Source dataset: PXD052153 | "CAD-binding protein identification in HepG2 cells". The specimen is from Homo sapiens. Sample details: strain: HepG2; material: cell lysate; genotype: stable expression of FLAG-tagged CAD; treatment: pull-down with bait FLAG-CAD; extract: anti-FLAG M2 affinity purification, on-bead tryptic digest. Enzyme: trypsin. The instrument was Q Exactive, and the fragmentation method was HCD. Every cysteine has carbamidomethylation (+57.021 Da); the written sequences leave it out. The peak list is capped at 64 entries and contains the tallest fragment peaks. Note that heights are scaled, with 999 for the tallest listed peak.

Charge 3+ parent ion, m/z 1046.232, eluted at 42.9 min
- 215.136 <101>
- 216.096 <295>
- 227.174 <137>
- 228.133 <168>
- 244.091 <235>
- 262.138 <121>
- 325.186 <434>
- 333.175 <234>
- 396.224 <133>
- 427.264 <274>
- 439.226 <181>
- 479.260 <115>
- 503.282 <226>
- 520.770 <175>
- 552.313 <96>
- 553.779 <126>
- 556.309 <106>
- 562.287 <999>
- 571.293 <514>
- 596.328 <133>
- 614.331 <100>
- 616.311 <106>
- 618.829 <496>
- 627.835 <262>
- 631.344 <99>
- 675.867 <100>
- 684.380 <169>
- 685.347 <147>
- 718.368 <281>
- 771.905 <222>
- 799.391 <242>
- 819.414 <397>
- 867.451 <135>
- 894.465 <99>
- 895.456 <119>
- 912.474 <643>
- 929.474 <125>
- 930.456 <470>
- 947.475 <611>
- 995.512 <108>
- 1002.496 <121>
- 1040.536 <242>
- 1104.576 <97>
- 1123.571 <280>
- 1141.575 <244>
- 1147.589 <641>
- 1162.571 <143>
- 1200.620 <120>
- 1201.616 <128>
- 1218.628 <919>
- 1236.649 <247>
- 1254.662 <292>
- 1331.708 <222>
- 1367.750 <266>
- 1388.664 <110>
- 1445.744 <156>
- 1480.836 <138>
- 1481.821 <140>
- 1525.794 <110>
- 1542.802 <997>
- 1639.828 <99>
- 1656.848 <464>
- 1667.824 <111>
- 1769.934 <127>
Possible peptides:
1. ALK[Glutaryl]EENIQTLLINPNIATVQTSQGLADK (prob. 85%)
2. something else (prob. 15%)
PTMs: glutarylation on K3
Formula: C136H230N36O48
Explained intensity: 89%
Backbone bonds with an ion: 22 of 27
Source protein: Multifunctional protein CAD (CAD, P27708)
Residues whose order the peaks leave open: A1-K3, T18-V19, G24-L25, D27-K28
Annotation:
int. SQ: 216.096
int. LL: 227.174
int. NI: 228.133
int. EN: 244.091
y(2): 262.138
int. INP: 325.186
y(3): 333.175
int. PNIA: 396.224
b(3): 427.264
y(5): 503.282
b(8)^2: 520.770
b(4): 556.309
b(9)-H2O^2: 562.287
b(9)^2: 571.293
b(10)-H2O^2: 618.829
b(10)^2: 627.835
y(6): 631.344
b(11)-NH3^2: 675.867
b(11)^2: 684.380
b(5): 685.347
y(7): 718.368
y(15)^2: 771.905
b(6): 799.391
y(8): 819.414
b(7)-H2O: 894.465
b(7)-NH3: 895.456
b(7): 912.474
y(9)-H2O: 929.474
y(9)-NH3: 930.456
y(9): 947.475
b(8): 1040.536
y(21)-NH3^2: 1104.576
b(9)-H2O: 1123.571
b(9): 1141.575
y(11): 1147.589
y(12)-H2O: 1200.620
y(12)-NH3: 1201.616
y(12): 1218.628
b(10)-H2O: 1236.649
b(10): 1254.662
y(13): 1331.708
b(11): 1367.750
y(14): 1445.744
b(12): 1480.836
y(15)-NH3: 1525.794
y(15): 1542.802
y(16)-NH3: 1639.828
y(16): 1656.848
y(17): 1769.934